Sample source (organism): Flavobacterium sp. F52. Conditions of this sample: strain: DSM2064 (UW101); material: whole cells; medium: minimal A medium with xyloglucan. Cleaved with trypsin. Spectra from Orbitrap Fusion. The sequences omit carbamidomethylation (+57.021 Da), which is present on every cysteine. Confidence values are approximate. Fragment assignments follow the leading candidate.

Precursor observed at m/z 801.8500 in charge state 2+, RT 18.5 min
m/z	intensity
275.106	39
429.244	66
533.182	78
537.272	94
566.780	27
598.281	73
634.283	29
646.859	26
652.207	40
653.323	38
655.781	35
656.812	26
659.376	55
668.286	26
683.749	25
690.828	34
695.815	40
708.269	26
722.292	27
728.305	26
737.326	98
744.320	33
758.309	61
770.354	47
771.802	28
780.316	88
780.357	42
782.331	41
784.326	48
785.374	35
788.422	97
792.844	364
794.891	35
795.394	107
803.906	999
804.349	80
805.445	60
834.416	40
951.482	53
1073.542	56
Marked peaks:
659.376	y5
788.422	y6 +E
951.482	y7 +Y
598.281	y9(2+) +DE
737.326	y11(2+) +YD
652.207	b5
792.844	precursor-18(2+)
Candidates, best first:
1. EYDDEYENEIRK	highly likely
Modified residues: none | Molecular formula: C68H99N17O28 | Matched intensity: 24% | Backbone bonds with an ion: 5 of 11 | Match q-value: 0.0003 | Measured neutral mass: 1601.685 Da | Order not shown by the fragments: Y2-D3, D4-E5, N8-K12